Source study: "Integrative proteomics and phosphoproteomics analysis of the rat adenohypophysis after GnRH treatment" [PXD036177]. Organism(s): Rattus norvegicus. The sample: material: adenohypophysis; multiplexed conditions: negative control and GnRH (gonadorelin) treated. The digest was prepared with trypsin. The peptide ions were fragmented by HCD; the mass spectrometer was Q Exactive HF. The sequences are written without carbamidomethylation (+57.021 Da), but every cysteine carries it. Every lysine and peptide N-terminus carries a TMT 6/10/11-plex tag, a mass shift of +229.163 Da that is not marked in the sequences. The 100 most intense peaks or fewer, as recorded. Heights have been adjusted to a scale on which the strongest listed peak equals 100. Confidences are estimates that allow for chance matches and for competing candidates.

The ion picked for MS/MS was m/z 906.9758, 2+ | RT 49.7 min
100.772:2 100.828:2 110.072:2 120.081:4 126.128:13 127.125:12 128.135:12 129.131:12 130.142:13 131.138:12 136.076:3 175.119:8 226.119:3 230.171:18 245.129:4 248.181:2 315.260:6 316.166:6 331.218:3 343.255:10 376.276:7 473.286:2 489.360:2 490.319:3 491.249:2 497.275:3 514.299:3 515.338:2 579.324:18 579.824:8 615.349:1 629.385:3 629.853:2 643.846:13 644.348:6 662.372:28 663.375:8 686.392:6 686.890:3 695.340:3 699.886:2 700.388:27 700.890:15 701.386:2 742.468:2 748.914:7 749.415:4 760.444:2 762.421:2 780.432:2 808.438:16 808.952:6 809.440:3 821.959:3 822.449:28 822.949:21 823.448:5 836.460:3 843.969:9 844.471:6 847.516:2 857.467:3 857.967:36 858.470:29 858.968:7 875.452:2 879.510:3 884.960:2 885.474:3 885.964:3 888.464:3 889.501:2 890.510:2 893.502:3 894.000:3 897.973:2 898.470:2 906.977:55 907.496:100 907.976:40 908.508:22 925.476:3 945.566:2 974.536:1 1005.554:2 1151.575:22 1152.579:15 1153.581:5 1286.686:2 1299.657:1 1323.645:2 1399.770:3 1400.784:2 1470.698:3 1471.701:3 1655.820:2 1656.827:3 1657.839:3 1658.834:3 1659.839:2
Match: IFGDPEFYTPLER
Estimated confidence: 99%
Modifications: only the fixed ones
Mass error: +4.1 ppm
Explained intensity: 34%
Bonds covered: 7 of 12
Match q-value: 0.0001
From protein: Telomeric repeat-binding factor (Terf1, A6JFC1)
Position in protein: 187-199
Protein's organism: Rattus norvegicus
Neutral mass: 1811.937 Da
Matched peaks:
imm(F): 120.081
reporter ion: 126.128
reporter ion: 127.125
reporter ion: 128.135
reporter ion: 129.131
reporter ion: 130.142
reporter ion: 131.138
imm(Y): 136.076
y_1: 175.119
tag ion: 230.171
a_1: 315.260
b_1: 343.255
b_2: 490.319
y_4-17: 497.275
y_4: 514.299
y_5: 615.349
b_4: 662.372
b_4 M+1: 663.375
b_6: 888.464
parent-18^2+: 897.973
parent-18^2+ M+1: 898.470
parent^2+: 906.977
y_7: 925.476
y_9: 1151.575
y_9 M+1: 1152.579
y_9 M+2: 1153.581
b_9: 1299.657
y_11: 1323.645
y_12: 1470.698
y_12 M+1: 1471.701